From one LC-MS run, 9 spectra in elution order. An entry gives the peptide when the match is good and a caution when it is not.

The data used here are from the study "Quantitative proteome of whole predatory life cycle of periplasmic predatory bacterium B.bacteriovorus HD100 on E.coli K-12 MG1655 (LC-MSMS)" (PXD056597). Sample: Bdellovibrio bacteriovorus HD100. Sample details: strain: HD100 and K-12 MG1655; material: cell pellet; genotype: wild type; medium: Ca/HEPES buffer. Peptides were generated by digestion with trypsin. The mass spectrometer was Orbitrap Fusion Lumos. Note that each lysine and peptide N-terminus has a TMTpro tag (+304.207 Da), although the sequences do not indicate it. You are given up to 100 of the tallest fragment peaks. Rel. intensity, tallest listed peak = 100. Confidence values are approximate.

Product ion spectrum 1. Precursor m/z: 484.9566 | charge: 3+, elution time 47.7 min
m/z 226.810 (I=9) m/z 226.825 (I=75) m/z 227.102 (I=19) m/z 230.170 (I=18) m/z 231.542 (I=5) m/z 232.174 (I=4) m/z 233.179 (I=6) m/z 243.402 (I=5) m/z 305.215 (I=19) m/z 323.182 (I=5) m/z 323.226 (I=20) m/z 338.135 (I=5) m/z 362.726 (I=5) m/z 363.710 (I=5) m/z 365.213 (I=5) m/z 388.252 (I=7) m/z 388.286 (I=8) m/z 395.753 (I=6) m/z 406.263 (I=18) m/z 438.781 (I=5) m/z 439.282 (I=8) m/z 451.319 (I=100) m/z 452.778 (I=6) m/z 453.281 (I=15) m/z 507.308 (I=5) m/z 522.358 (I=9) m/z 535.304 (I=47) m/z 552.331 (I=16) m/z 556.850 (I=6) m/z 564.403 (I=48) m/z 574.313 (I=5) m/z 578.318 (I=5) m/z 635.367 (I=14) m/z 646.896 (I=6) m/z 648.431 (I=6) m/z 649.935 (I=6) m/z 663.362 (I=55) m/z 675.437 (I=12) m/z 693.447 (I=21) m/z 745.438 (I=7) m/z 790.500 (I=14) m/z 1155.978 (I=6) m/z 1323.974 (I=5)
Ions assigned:
internal PE	227.10
whole tag	305.22
y4^2	395.75
b1	406.26
y1	451.32
a2	507.31
b2	535.30
y2	564.40
a3	635.37
b3	663.36
y3-H2O	675.44
y3	693.45
y4	790.50
Hits:
- TEQPELK - 0.99
Molecular formula: C52[13C]14H111N11[15N]4O20 | Theoretical neutral mass: 1451.8481 Da | Protein's organism: Bdellovibrio bacteriovorus | Observed mass: 1451.848 Da

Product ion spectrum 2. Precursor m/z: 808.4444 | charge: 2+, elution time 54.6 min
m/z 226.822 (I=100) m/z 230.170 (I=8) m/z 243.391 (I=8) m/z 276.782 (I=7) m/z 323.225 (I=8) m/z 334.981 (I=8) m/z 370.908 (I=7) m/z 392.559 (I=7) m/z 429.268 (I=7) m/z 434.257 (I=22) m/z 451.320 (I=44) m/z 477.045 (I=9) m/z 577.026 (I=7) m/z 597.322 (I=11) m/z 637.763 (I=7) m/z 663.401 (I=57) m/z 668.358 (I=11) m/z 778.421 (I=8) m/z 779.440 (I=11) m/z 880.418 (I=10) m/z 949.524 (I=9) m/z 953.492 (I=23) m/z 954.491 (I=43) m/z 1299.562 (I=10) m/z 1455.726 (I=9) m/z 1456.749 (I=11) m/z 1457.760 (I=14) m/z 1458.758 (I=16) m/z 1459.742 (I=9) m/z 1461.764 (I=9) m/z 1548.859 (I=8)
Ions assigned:
b1	434.26
y1	451.32
b2	597.32
y3	663.40
b3	668.36
y4	778.42
b6	953.49
Hits:
- EYAGIDPDK - 0.99
Molecular formula: C60[13C]14H116N12[15N]4O23 | Theoretical neutral mass: 1614.8750 Da | Protein's organism: Bdellovibrio bacteriovorus | Observed mass: 1614.874 Da

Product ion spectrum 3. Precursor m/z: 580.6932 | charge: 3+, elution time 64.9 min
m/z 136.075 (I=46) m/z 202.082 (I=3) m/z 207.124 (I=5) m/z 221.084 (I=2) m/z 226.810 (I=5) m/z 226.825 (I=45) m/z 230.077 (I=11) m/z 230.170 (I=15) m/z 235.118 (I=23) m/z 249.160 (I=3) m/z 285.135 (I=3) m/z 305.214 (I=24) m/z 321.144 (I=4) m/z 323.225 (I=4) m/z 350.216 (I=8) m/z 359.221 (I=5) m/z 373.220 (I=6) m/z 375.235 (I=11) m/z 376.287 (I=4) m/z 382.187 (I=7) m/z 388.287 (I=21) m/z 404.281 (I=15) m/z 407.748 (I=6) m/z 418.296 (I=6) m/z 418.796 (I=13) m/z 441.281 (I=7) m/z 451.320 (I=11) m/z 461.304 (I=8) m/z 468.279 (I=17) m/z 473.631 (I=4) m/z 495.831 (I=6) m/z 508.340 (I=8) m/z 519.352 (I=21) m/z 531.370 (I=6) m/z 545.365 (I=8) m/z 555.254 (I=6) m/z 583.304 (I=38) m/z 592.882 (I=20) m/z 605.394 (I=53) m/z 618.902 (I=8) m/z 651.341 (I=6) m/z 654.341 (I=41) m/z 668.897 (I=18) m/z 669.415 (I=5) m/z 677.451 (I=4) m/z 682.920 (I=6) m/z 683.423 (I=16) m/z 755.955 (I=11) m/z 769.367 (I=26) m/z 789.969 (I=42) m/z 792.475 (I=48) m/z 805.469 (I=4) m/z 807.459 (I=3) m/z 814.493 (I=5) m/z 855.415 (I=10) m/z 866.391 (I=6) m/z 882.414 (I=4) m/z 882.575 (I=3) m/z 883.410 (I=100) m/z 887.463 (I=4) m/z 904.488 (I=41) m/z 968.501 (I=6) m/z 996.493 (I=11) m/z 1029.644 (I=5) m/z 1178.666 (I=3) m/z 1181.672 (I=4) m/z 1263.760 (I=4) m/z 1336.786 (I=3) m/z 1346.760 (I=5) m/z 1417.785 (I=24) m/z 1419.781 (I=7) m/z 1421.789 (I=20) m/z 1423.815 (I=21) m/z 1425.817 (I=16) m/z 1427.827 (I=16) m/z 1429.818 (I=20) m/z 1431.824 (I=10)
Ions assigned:
whole tag	305.21
y3	375.24
a1	376.29
b1	404.28
b2^2	418.80
b4^2	495.83
b5^2	545.37
b6^2	618.90
y5	651.34
y9^2	668.90
b7^2	683.42
y8-NH3	887.46
y8	904.49
y9	1336.79
Hits:
- VKPGVFELSR - 0.45
- VKPGVFEISR - 0.45
I/L variants: identical fragment masses.
Observed mass: 1739.058 Da

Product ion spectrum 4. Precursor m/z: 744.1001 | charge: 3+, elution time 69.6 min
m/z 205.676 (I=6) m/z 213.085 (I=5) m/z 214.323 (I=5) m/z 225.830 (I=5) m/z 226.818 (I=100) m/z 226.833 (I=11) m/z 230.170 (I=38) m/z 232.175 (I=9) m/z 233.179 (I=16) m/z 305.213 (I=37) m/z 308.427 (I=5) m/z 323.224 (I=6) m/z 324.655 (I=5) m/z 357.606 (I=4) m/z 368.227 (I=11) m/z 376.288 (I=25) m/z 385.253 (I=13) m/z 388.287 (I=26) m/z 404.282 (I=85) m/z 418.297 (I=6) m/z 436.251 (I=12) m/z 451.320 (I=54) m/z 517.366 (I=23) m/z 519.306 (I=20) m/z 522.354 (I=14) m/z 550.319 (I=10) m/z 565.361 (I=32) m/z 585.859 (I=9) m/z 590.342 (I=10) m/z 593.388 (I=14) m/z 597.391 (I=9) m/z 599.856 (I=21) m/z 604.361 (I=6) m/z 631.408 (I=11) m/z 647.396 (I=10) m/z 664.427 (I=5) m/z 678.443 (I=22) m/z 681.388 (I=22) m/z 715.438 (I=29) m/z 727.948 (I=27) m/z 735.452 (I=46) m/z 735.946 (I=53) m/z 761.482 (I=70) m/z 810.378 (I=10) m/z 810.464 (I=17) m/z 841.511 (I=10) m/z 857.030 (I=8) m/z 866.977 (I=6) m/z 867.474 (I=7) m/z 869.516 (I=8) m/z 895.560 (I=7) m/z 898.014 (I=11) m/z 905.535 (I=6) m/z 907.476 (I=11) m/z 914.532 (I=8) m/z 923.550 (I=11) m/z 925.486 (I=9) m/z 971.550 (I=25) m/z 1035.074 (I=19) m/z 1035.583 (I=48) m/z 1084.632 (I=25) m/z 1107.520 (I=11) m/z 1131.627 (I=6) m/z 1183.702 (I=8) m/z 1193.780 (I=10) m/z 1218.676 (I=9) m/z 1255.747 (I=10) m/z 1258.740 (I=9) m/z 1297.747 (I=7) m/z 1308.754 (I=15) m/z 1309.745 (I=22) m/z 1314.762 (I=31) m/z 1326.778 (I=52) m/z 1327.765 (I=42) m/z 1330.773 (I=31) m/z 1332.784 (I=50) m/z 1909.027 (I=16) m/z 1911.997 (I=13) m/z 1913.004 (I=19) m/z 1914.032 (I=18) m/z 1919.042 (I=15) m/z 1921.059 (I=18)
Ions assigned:
whole tag	305.21
y3-NH3	368.23
y3	385.25
b1	436.25
b5^2	550.32
b6^2	599.86
b7^2	681.39
b11^2	866.98
b11^2 M+1	867.47
y8	869.52
y14^2	898.01
y11	1218.68
Hits:
- MKGSSVYLGNSLPIR - 0.90
Molecular formula: C87[13C]14H170N22[15N]4O27S | Theoretical neutral mass: 2229.2801 Da | Protein's organism: Bdellovibrio bacteriovorus | Observed mass: 2229.278 Da
Probable second peptide in the scan: VDAFTSIKPAAAK, 3+, precursor 744.46. Ions: y1 451.32, b2 519.31, y2 522.35, b3 590.34, y3 593.39, y4 664.43, y5 761.48, b6 925.49, y6 1193.78

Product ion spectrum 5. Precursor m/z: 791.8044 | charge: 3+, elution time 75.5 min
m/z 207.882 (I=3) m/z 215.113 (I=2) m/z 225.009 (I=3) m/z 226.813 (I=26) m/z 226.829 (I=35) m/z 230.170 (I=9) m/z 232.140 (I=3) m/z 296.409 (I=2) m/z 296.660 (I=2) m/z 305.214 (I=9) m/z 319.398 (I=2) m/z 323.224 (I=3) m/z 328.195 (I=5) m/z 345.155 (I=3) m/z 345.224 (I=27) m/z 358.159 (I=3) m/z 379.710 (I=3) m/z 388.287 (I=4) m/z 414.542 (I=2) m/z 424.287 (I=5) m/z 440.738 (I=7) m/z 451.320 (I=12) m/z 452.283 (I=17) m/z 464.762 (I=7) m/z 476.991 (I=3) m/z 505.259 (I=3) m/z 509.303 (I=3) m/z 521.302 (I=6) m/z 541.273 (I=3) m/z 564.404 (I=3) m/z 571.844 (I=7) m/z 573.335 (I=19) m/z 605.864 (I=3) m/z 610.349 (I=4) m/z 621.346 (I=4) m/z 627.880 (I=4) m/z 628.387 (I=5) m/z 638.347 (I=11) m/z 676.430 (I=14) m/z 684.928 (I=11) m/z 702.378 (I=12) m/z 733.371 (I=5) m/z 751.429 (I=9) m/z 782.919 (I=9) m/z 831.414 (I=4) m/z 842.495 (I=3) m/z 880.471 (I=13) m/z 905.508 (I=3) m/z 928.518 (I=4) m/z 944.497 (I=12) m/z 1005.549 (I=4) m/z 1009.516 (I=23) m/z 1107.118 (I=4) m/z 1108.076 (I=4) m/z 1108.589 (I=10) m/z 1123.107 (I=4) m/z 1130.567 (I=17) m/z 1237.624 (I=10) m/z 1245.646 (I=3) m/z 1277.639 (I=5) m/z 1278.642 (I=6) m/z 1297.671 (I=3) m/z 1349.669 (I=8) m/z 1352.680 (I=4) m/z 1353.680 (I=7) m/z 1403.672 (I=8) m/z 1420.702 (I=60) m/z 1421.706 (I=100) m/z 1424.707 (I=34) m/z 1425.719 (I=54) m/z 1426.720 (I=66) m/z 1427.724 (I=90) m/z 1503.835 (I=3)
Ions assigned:
whole tag	305.21
b2-H2O^2	424.29
y1	451.32
y2	564.40
b4^2	571.84
b5^2	628.39
b6^2	684.93
y4	842.50
b9^2	905.51
y5	1005.55
Hits:
- QKNYILYYDLK - 0.90
Molecular formula: C94[13C]21H180N18[15N]6O28 | Theoretical neutral mass: 2372.3926 Da | Protein's organism: Bdellovibrio bacteriovorus | Observed mass: 2372.391 Da
Probable second peptide in the scan: FGEIEEVELGR, 2+, precursor 791.42. Ions: y2 232.14, y3 345.22, b2 509.30, y5 573.34, b3 638.35, y6 702.38, b4 751.43, b5 880.47, b6 1009.52, b7 1108.59, y10 1130.57, b8 1237.62

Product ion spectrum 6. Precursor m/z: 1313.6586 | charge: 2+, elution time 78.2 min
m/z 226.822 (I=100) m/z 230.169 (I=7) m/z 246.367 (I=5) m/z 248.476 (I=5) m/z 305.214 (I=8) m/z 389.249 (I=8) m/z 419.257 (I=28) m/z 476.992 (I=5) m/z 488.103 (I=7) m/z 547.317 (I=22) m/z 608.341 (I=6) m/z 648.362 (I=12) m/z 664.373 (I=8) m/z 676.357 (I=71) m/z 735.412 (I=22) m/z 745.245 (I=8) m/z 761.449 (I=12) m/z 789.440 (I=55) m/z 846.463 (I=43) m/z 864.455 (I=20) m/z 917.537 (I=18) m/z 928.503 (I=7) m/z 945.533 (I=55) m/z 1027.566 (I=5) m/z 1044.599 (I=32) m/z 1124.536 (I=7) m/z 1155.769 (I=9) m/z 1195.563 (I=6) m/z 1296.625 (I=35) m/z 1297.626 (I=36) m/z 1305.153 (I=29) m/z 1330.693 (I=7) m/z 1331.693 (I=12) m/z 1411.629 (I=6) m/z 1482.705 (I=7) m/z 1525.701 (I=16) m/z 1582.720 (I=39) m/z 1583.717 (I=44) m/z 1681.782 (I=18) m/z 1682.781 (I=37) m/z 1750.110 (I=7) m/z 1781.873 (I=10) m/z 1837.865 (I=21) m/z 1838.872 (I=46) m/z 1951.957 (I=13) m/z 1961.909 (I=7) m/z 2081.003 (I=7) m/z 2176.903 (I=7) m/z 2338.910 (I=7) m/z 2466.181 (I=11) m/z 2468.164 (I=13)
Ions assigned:
whole tag	305.21
y3	389.25
b1	419.26
b2	547.32
a3	648.36
y5	664.37
b3	676.36
y6	735.41
a4	761.45
b4	789.44
b5	846.46
y7	864.46
a6	917.54
b6-NH3	928.50
b6	945.53
b7-NH3	1027.57
b7	1044.60
y9	1124.54
y10	1195.56
y11	1296.63
y11 M+1	1297.63
precursor-NH3^2	1305.15
b11	1330.69
y12	1411.63
y14	1525.70
y15	1582.72
y15 M+1	1583.72
y16	1681.78
y18	1837.87
y18 M+1	1838.87
Hits:
- NQEIGVVGGGDTAMEEAQFLTR - 0.99
Molecular formula: C105[13C]7H181N29[15N]2O39S | Theoretical neutral mass: 2625.3029 Da | Protein's organism: Bdellovibrio bacteriovorus | Observed mass: 2625.303 Da

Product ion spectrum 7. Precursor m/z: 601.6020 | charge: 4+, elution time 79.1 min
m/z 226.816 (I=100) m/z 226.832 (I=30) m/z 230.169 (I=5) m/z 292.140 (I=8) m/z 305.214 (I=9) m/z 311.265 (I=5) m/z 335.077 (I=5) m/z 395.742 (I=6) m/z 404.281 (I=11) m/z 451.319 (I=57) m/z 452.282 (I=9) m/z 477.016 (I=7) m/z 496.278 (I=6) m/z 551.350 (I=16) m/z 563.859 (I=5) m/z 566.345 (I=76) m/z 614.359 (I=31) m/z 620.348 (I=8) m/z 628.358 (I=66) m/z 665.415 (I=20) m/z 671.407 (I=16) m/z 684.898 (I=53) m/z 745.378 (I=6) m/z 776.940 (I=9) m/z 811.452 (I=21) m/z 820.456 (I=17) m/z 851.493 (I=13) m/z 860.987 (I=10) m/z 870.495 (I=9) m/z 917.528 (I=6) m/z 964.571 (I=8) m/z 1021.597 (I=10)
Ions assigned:
internal GPH	292.14
whole tag	305.21
y1	451.32
b1	452.28
b2	551.35
y2	566.35
b9^2	628.36
y3	665.42
b10^2	684.90
b12^2	776.94
b13-H2O^2	811.45
b13^2	820.46
b5	851.49
b14-H2O^2	860.99
b6	964.57
b7	1021.60
Hits:
- FVVSNIGPHLPSSVVDK - 0.99
Molecular formula: C98[13C]14H181N23[15N]4O30 | Theoretical neutral mass: 2402.3819 Da | Protein's organism: Bdellovibrio bacteriovorus | Observed mass: 2402.379 Da

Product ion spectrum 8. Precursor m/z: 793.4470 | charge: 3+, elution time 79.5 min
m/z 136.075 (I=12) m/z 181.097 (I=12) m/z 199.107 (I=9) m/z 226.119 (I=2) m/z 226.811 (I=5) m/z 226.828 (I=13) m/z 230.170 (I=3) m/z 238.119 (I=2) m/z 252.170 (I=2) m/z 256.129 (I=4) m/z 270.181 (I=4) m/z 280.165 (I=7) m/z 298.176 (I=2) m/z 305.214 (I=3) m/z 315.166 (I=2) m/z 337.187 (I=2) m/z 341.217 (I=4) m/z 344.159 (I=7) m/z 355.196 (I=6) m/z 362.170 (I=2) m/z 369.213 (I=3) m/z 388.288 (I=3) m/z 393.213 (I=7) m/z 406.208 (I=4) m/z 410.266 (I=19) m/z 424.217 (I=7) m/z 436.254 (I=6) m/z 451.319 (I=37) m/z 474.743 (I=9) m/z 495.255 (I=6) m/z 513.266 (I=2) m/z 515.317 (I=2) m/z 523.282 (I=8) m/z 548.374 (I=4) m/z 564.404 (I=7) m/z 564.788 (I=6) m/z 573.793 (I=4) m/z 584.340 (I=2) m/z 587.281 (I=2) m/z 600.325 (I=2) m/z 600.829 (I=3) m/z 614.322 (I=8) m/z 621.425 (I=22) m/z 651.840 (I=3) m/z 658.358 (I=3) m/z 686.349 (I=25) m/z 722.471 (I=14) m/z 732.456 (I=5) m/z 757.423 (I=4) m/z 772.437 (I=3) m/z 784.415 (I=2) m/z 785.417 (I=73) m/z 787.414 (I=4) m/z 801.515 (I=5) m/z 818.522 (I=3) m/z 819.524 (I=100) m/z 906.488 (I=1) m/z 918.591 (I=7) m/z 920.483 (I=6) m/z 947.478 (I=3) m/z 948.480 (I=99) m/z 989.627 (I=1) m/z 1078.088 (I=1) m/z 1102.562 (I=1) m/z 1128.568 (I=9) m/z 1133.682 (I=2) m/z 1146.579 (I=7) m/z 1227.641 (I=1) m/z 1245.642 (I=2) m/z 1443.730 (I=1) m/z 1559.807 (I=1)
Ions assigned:
imm. Y	136.08
internal PT-H2O	181.10
internal PT	199.11
internal PTG-H2O	238.12
internal PTG	256.13
internal PTV-H2O	280.17
internal PTV	298.18
whole tag	305.21
internal VGSA	315.17
internal YPT-H2O	344.16
internal PTVG	355.20
internal YPT	362.17
internal AVPT	369.21
y5^2	410.27
b1	436.25
y1	451.32
internal PTVGSA	513.27
b2	523.28
y2	564.40
y3	621.43
a3	658.36
b3	686.35
y4	722.47
a4	757.42
b4	785.42
y5-H2O	801.52
y5	819.52
y6	918.59
a5	920.48
b5	948.48
y7	989.63
b7-H2O	1128.57
y9	1133.68
b7	1146.58
b8-H2O	1227.64
b8	1245.64
b12	1559.81
Hits:
- MSYVYPTVGSAVPTGIK - 0.99
Molecular formula: C97[13C]14H178N20[15N]4O30S | Theoretical neutral mass: 2377.3213 Da | Protein's organism: Bdellovibrio bacteriovorus | Observed mass: 2377.319 Da

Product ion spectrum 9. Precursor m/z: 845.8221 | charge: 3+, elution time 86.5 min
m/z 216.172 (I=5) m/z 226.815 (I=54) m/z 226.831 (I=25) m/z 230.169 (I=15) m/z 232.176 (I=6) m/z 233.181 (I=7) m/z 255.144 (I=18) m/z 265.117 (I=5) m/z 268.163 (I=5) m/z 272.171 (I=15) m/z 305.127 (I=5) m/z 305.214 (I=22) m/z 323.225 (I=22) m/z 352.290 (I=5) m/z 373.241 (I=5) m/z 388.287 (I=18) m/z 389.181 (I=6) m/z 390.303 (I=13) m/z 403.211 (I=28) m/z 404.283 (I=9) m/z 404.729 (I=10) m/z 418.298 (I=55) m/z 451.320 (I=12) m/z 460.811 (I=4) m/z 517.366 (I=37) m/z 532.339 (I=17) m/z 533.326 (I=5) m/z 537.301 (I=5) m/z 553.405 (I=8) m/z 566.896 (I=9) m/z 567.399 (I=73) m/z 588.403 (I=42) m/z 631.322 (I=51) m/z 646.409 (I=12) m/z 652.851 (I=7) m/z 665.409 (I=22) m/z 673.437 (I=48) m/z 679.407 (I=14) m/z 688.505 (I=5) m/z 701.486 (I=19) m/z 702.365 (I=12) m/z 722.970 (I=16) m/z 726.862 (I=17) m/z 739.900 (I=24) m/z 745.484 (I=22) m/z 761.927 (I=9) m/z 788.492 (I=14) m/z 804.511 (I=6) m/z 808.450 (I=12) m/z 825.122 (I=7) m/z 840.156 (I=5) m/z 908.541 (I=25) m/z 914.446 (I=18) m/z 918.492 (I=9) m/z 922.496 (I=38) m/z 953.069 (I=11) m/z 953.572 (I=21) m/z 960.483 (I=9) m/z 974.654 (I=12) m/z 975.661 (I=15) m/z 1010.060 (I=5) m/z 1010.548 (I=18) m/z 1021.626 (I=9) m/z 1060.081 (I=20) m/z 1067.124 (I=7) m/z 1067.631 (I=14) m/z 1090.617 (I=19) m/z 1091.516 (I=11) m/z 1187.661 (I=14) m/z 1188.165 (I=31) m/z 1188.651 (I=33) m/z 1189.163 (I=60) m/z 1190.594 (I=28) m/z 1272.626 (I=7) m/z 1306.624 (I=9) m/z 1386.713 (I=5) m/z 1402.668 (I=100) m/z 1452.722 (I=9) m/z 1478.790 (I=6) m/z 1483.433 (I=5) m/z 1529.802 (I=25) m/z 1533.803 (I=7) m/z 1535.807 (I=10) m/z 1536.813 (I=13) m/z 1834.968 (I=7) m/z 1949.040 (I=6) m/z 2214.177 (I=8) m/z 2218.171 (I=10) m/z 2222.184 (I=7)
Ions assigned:
y2-NH3	255.14
y2	272.17
whole tag	305.21
a1	390.30
y3	403.21
b1	418.30
b2	517.37
b5^2	567.40
b3	588.40
y5	631.32
b7^2	673.44
b4	701.49
b8^2	722.97
b9^2	788.49
b12^2	953.07
b12^2 M+1	953.57
y8	960.48
b14^2	1067.12
b14^2 M+1	1067.63
y9	1091.52
y10	1190.59
y12	1402.67
y13	1834.97
Hits:
- LVALKPDVMTLDVEMPR - 0.99
Molecular formula: C101[13C]14H197N23[15N]4O31S2 | Theoretical neutral mass: 2534.4461 Da | Protein's organism: Bdellovibrio bacteriovorus | Observed mass: 2534.444 Da